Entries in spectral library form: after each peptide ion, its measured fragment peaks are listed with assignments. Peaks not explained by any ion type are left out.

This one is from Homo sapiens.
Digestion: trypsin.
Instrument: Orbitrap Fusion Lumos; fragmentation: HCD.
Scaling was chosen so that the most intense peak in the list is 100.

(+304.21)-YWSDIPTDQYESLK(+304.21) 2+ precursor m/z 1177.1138
305.214   16% = cleaved tag
314.134   4% = int. PTD
389.145   3% = int. WSD
440.283   11% = a1
442.193   3% = int. PTDQ
451.320   44% = y1
468.278   37% = b1
564.404   9% = y2
626.361   6% = a2
651.436   27% = y3
654.357   15% = b2
734.299   4% = int. PTDQYE
741.389   7% = b3
762.469   3% = y4-H2O
780.478   16% = y4
838.404   2% = b4-H2O
856.416   100% = b4
941.505   9% = a5
943.541   10% = y5
969.500   51% = b5
1053.590   3% = y6-H2O
1054.578   7% = y6-NH3
1071.600   14% = y6
1168.611   9% = precursor-NH3++
1186.623   5% = y7
1282.628   12% = b8
1283.630   13% = b8 isotope
1287.675   4% = y8
1288.683   4% = y8 isotope
1366.720   4% = y9-H2O
1367.715   6% = y9-H2O isotope
1384.727   46% = y9
1385.731   52% = y9 isotope
1410.688   5% = b9
1411.692   6% = b9 isotope
1497.813   10% = y10
1498.813   12% = y10 isotope
1573.743   3% = b10
1574.748   3% = b10 isotope
1699.868   3% = y12
Certainty: 99%

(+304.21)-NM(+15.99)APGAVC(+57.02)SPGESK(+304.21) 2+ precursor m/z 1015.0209
305.214   19% = cleaved tag
391.262   26% = a1
419.257   38% = b1
451.320   35% = y1
502.295   28% = b2-CH4SO
538.353   46% = y2
566.292   22% = b2
573.332   68% = b3-CH4SO
609.335   15% = a3
637.330   49% = b3
724.416   9% = y4
798.444   13% = b6-CH4SO
821.468   100% = y5
862.442   15% = b6
897.511   12% = b7-CH4SO
898.512   12% = b7-CH4SO isotope
908.499   34% = y6
961.507   16% = b7
962.509   16% = b7 isotope
983.022   30% = precursor-CH4SO++
983.523   67% = precursor-CH4SO++ isotope
1068.529   27% = y7
1167.598   16% = y8
1392.709   43% = y11
Certainty: 99%

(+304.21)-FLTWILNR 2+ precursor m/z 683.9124
158.093   10% = y1-NH3
159.092   40% = immonium W
175.119   92% = y1
272.135   45% = y2-NH3
289.162   21% = y2
305.214   17% = cleaved tag
383.208   8% = int. LTW-H2O
385.219   25% = y3-NH3
401.219   11% = int. LTW
402.246   19% = y3
424.288   20% = a1
452.283   60% = b1
498.303   7% = y4-NH3
514.303   10% = int. LTWI
515.330   17% = y4
565.367   42% = b2
648.405   27% = b3-H2O
666.415   100% = b3
674.906   19% = precursor-H2O++
675.399   31% = precursor-NH3++
701.409   29% = y5
802.457   40% = y6
824.499   18% = a4
834.484   19% = b4-H2O
852.494   88% = b4
915.540   65% = y7
937.579   10% = a5
965.577   73% = b5
1078.661   23% = b6
Certainty: 99%

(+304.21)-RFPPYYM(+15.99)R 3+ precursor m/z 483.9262
112.087   2% = immonium R-NH3
120.081   8% = immonium F
136.076   8% = immonium Y
157.109   2% = y1-H2O
158.092   4% = y1-NH3
175.119   15% = y1
231.161   23% = b1++
258.156   2% = y2-CH4SO
304.696   4% = b2++
305.214   6% = cleaved tag
353.222   3% = b3++
421.219   4% = y3-CH4SO
462.593   100% = precursor-CH4SO+++
564.812   8% = b6++
584.282   4% = y4-CH4SO
591.358   20% = b2-NH3
629.324   17% = b7-H2O++
681.335   23% = y5-CH4SO
745.333   4% = y5
778.387   24% = y6-CH4SO
842.386   3% = y6
925.455   11% = y7-CH4SO
Certainty: 99%

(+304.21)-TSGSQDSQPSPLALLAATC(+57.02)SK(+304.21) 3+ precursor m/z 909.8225
183.149   8% = int. PL-CO
185.092   5% = int. PS
211.144   6% = int. PL
282.181   16% = int. PLA
305.214   5% = cleaved tag
395.229   11% = int. PSPL
395.265   6% = int. PLAL
406.262   6% = b1
451.320   19% = y1
466.265   15% = int. PSPLA
538.352   26% = y2
550.316   5% = b3
579.349   17% = int. PSPLAL
637.348   5% = b4
698.383   27% = y3
765.405   10% = b5
799.430   32% = y4
852.458   6% = y5-H2O
870.467   37% = y5
880.436   19% = b6
923.493   8% = y6-H2O
941.504   36% = y6
967.465   13% = b7
1036.578   4% = y7-H2O
1054.588   14% = y7
1067.527   11% = a8
1077.512   18% = b8-H2O
1095.523   100% = b8
1167.671   6% = y8
1238.707   4% = y9
1261.597   11% = b10-H2O
1279.608   29% = b10
1448.843   5% = y11
1560.781   4% = b13
1632.929   4% = y13
Certainty: 99%

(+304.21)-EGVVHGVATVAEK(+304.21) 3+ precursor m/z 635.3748
110.071   29% = immonium H
305.214   11% = cleaved tag
413.741   39% = b5++
442.252   100% = b6++
451.320   34% = y1
491.786   34% = b7++
527.304   33% = b8++
562.352   10% = a3
568.823   60% = b9-H2O++
580.362   22% = y2
590.347   29% = b3
651.400   55% = y3
689.416   53% = b4
750.469   20% = y4
851.516   19% = y5
922.553   19% = y6
1078.644   9% = y8
Certainty: 99%